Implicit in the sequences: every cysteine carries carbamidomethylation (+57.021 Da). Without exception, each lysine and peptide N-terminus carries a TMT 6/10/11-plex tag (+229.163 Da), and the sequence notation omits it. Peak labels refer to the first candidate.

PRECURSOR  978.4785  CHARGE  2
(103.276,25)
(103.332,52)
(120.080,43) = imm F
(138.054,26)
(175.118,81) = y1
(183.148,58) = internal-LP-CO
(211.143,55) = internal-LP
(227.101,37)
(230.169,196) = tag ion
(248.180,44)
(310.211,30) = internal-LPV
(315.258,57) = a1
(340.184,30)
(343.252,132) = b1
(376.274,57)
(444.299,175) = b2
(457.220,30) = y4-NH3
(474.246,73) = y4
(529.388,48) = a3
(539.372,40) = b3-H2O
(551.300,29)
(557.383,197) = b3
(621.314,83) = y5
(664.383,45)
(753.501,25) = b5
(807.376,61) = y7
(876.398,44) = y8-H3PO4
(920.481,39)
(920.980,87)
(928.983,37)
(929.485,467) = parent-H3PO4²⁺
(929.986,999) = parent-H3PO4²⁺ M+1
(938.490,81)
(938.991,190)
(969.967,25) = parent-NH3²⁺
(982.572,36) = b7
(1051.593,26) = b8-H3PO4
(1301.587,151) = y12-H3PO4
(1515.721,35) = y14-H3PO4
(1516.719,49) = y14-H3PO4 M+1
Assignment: LTLPVNDS[+79.9663]GEFPAMR, 99%
Modified residues: phosphorylation on S8; Formula: C80[13C]4H136N20[15N]O28PS; Precursor error: -0.1 ppm; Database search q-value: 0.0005; Species: Danio rerio; Observed mass: 1954.942 Da

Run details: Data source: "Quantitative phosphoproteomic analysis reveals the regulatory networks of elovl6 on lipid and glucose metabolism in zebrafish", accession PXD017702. Sample species: Danio rerio. Experimental condition: material: liver; extract: IMAC phosphopeptide enrichment; tmt mix: wild type and elovl6 knockout livers. Digestion was done with trypsin. Mass spectrometer: Q Exactive Plus. Fragmentation method: HCD.